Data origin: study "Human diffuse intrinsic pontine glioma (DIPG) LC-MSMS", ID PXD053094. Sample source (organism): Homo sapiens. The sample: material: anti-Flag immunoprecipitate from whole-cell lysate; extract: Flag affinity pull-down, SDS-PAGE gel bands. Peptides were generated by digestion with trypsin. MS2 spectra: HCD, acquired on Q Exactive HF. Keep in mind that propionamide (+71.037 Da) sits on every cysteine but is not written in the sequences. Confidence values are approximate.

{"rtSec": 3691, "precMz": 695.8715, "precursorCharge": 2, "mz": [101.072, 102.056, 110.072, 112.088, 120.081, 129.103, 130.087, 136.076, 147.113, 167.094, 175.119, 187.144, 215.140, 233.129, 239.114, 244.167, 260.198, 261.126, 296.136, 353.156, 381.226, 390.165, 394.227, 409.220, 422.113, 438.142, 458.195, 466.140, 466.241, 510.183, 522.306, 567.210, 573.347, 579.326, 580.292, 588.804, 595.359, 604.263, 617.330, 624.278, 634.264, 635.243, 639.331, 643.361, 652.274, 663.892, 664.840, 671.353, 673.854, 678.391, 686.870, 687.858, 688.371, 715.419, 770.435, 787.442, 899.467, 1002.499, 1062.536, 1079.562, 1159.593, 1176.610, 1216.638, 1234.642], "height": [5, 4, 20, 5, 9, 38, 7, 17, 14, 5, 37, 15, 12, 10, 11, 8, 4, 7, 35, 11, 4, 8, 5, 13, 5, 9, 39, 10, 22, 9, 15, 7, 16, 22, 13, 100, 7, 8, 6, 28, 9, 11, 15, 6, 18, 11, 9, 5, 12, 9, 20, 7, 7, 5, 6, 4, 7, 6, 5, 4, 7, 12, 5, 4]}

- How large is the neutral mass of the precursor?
  Mass (neutral) 1389.728 Da, computed as (m/z − 1.00728) × 2.

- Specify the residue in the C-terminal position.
  Arginine [R].

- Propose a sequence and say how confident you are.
  LTPYEVDELRR
Estimated probability: 99%

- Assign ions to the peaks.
  175.119 y1 | 573.347 y4 | 688.371 y5 | 787.442 y6 | 394.227 y6^2 | 1079.562 y8 | 1176.610 y9 | 588.804 y9^2 | 639.331 y10^2 | 215.140 b2 | 1216.638 b10 | 671.353 y5-NH3 | 899.467 y7-NH3 | 1062.536 y8-NH3 | 1159.593 y9-NH3 | 580.292 y9-NH3^2 | 187.144 a2 | 686.870 parent-H2O^2 | 390.165 int(PYE) | 604.263 int(PYEVD) | 102.056 immonium E | 112.088 immonium R-NH3 | 136.076 immonium Y

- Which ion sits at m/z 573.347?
  The annotation at m/z 573.347 is y4, which stands for the last 4 residues (ELRR), charge 1+.